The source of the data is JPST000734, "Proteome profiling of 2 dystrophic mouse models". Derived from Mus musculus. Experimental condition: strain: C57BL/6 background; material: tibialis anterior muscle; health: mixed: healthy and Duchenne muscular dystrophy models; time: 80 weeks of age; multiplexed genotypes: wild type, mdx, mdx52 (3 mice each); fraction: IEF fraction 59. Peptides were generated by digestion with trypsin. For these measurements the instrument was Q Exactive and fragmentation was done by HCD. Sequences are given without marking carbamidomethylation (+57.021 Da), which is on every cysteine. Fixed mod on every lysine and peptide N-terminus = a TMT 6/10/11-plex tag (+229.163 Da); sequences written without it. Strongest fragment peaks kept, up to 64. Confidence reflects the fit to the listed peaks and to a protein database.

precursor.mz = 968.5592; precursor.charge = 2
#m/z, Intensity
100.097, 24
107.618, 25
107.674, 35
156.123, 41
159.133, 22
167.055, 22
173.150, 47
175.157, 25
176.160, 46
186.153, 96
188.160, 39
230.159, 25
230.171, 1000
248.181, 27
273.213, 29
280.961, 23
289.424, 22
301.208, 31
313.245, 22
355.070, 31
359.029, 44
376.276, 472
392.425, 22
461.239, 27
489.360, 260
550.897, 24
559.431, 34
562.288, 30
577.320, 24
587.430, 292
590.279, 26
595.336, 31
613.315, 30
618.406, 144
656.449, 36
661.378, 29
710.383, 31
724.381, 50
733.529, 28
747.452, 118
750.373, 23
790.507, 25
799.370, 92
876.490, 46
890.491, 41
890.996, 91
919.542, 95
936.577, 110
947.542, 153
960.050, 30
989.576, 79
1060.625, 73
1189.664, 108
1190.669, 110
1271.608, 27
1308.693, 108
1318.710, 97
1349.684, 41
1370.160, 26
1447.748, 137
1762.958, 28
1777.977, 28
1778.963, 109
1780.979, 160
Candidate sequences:
1) KCAELEEELK 99%
Chemical formula: C76[13C]12H149N16[15N]3O26S
Precursor mass error: +4.3 ppm
Explained intensity: 65%
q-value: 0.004
Protein match: Tropomyosin alpha-1 chain (Tpm1, P58771)
Species: Mus musculus
Cleavage: one end was not made by the enzyme
Peak assignments:
376.276  y1+
489.360  y2+
618.406  y3+
876.490  y5+
989.576  y6+
1349.684  y9+
587.430  b1+
747.452  b2+
947.542  b4+
1060.625  b5+
1189.664  b6+
595.336  b6++
1318.710  b7+
1447.748  b8+
724.381  b8++
559.431  a1+
790.507  a3+
919.542  a4+
960.050  parent-NH3++
230.171  tag ion
1190.669  b6+ 13C